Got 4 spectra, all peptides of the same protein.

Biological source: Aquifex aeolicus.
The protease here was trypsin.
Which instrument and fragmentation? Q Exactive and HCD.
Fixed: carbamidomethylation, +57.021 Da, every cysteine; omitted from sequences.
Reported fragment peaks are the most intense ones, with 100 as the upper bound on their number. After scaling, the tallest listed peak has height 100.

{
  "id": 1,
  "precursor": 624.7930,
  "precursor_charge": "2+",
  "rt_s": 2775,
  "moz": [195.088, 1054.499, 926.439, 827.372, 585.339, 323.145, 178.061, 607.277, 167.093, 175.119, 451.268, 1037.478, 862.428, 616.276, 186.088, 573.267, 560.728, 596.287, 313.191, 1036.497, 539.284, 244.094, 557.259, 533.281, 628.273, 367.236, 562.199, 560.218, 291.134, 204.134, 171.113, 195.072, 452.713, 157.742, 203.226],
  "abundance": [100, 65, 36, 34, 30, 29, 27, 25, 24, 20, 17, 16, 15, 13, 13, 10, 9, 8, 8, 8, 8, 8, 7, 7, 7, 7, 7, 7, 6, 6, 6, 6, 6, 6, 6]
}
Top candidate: GHQVCTDYLR
Probability: 0.99
Peak annotations: 167.093: a2; 175.119: y1; 195.088: b2; 323.145: b3; 451.268: y3; 596.287: y9^2; 616.276: precursor-17^2; 827.372: y6; 926.439: y7; 1036.497: y8-18; 1037.478: y8-17; 1054.499: y8

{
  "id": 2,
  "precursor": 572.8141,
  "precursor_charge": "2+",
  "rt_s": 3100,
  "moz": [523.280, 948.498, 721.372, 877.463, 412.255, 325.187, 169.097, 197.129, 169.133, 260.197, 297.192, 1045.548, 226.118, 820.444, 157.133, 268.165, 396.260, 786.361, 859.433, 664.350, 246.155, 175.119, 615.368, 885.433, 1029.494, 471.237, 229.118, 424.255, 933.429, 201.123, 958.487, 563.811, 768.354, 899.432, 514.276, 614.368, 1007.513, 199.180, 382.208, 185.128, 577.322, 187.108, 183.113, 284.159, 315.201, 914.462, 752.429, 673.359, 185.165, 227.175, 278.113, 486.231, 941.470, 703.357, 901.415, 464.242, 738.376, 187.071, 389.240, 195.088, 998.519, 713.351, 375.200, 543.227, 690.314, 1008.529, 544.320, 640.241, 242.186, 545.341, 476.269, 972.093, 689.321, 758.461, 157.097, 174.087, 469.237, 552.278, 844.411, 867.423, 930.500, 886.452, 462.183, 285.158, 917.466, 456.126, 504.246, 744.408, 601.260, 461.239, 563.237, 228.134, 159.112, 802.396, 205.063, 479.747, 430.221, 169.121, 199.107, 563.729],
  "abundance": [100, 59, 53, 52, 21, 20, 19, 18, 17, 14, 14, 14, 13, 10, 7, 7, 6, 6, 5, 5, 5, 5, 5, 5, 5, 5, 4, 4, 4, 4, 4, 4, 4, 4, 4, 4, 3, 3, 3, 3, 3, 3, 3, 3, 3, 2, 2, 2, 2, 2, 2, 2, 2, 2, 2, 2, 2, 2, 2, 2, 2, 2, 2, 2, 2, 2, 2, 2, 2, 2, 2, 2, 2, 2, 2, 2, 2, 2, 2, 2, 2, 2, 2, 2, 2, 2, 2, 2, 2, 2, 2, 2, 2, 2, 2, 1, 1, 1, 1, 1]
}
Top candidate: VPAGVGSTSEIK
Probability: 0.99
Peak annotations: 157.097: GV internal; 169.097: PA internal; 169.133: a2; 197.129: b2; 226.118: PAG internal; 228.134: AGV internal; 242.186: y2-18; 260.197: y2; 268.165: b3; 285.158: AGVG internal; 297.192: a4; 325.187: b4; 382.208: PAGVG internal; 389.240: y3; 396.260: a5; 424.255: b5; 469.237: PAGVGS internal; 476.269: y4; 514.276: y11-18^2; 523.280: y11^2; 563.811: precursor-18^2; 577.322: y5; 664.350: y6; 703.357: y7-18; 721.372: y7; 738.376: b9-18; 820.444: y8; 867.423: b10-18; 877.463: y9; 885.433: b10; 948.498: y10; 998.519: b11; 1045.548: y11

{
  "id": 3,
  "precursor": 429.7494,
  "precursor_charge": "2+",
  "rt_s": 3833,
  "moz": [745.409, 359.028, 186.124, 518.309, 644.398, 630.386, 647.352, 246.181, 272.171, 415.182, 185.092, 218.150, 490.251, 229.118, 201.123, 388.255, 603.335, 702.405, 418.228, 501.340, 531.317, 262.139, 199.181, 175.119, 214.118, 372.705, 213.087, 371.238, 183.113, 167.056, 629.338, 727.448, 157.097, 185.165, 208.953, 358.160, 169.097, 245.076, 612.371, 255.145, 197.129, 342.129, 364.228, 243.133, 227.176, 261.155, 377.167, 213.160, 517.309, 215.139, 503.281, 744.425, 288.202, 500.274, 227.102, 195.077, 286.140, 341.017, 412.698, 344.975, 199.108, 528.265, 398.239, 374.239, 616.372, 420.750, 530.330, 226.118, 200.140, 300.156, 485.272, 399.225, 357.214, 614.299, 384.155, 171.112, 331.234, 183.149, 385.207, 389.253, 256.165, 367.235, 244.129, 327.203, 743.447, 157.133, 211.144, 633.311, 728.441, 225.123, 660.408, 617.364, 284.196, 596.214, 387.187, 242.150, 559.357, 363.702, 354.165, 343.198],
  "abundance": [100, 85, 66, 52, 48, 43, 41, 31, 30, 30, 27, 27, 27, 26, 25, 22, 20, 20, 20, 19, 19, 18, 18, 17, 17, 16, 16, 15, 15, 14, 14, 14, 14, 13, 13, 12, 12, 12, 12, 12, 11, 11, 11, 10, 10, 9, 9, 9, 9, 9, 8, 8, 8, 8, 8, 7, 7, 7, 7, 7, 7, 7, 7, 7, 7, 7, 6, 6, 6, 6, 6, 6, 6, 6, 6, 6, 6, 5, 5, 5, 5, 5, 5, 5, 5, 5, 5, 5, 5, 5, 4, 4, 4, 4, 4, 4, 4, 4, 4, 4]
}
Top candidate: IDELGIAK
Probability: 0.99
Peak annotations: 200.140: y2-18; 201.123: a2; 218.150: y2; 229.118: b2; 242.150: GIA internal; 284.196: LGI internal; 300.156: ELG internal; 331.234: y3; 358.160: b3; 388.255: y4; 415.182: DELG internal; 500.274: a5; 501.340: y5; 528.265: b5; 612.371: y6-18; 630.386: y6; 745.409: y7

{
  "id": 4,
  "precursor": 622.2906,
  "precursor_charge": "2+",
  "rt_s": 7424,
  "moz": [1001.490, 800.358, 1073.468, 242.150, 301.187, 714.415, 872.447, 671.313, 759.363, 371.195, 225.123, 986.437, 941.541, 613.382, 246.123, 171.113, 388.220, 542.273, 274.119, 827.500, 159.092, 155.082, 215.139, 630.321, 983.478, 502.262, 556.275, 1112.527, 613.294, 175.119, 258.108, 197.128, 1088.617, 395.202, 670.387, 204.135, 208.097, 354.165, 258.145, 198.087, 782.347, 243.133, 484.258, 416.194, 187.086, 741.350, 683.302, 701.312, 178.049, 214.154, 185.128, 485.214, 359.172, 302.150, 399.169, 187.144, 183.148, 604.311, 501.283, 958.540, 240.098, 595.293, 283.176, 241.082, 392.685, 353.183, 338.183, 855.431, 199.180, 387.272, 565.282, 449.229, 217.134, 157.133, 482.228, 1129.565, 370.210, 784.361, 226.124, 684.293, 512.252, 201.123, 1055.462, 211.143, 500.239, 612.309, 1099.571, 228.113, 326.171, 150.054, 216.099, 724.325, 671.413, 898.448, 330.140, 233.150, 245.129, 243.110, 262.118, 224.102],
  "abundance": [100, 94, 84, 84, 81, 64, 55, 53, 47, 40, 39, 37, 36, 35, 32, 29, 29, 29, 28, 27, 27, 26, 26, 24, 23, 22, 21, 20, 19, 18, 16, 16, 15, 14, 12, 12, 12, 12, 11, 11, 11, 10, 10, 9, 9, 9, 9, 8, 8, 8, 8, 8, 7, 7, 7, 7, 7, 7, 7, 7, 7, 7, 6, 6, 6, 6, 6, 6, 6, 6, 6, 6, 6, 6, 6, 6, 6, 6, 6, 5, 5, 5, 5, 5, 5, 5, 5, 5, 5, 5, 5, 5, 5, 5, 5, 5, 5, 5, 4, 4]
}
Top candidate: GISWEEFGYR
Probability: 0.99
Peak annotations: 159.092: W immonium; 171.113: b2; 175.119: y1; 258.145: b3; 338.183: y2; 395.202: y3; 485.214: y7-17^2; 542.273: y4; 671.313: y5; 684.293: b6-18; 782.347: y6-18; 800.358: y6; 986.437: y7; 1055.462: y8-18; 1073.468: y8

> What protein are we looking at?
tRNA-splicing ligase RtcB (rtcB, O66450).

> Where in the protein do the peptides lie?
VPAGVGSTSEIK (129-140), GHQVCTDYLR (243-252), GISWEEFGYR (314-323), IDELGIAK (460-467).

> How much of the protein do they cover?
40 out of 480 residues (8%).